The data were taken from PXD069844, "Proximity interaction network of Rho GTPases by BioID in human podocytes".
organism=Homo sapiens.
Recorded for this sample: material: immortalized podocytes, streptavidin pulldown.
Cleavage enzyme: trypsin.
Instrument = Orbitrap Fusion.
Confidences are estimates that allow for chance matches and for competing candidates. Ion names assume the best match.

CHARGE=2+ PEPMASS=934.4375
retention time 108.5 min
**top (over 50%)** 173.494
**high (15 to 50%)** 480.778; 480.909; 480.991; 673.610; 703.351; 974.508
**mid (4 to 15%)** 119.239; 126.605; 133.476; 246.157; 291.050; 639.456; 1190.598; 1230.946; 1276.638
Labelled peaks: 246.157 (y2 +AR), 703.351 (y6), 974.508 (y9 +TAV), 1276.638 (y12 +SNT)
Top hit: AVC(cm)M(ox)LSNTTAVAEAWAR, probability 90%
Mods: carboxymethylation on C3 and oxidation on M4
Elemental formula: C78H126N22O27S2
Theoretical neutral mass: 1866.8604 Da
Mass error: +0.0 ppm
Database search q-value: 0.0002
From protein: Tubulin alpha-1C chain (TUBA1C, Q9BQE3)
Residues: 374-390
Taxon: Homo sapiens
Precursor neutral mass: 1866.860 Da
Residues the ladder does not order: A1-L5, S6-T8, T9-V11, A12-W15, A16-R17